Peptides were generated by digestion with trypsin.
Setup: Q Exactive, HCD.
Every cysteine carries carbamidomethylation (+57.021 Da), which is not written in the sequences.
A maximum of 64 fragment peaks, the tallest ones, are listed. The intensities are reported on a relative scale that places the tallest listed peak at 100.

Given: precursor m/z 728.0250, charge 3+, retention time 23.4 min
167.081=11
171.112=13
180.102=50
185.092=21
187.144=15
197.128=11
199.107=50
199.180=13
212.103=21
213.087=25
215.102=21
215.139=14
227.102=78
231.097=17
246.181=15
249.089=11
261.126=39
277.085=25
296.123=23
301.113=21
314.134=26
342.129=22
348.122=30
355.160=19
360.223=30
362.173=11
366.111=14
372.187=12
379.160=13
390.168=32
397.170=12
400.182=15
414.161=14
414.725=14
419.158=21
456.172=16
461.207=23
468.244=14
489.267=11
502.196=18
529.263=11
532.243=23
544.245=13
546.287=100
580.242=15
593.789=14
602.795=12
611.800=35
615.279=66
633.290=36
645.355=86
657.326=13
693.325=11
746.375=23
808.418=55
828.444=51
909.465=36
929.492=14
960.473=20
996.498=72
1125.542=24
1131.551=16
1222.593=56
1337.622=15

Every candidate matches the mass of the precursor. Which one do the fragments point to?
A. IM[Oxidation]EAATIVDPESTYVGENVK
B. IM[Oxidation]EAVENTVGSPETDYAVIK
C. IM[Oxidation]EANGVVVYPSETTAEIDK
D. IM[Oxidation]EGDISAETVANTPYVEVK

Choice A (IM[Oxidation]EAATIVDPESTYVGENVK). Matched b and y fragment ions: 19 for A, 3 for B, 4 for C and 3 for D.

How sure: 0.99
Interpreted peaks:
  246.181 y2
  360.223 y3
  489.267 y4
  546.287 y5
  645.355 y6
  808.418 y7
  909.465 y8
  996.498 y9
  1125.542 y10
  1222.593 y11
  611.800 y11^2
  1337.622 y12
  261.126 b2
  390.168 b3
  461.207 b4
  532.243 b5
  633.290 b6
  746.375 b7
  960.473 b9
  529.263 y5-NH3
  602.795 y11-H2O^2
  197.128 b2-CH4SO
  468.244 b5-CH4SO
  615.279 b6-H2O
  362.173 a3
  185.092 int(DP-CO)
  187.144 int(TI-CO)
  199.107 int(PE-CO)
  213.087 int(DP)
  215.102 int(VD)
  215.139 int(TI)
  227.102 int(PE)
  249.089 int(M[Oxidation]E-CO)
  277.085 int(M[Oxidation]E)
  296.123 int(PES-H2O)
  301.113 int(GEN)
  314.134 int(PES)
  342.129 int(DPE)
  348.122 int(M[Oxidation]EA)
  400.182 int(VGEN)
  419.158 int(M[Oxidation]EAA)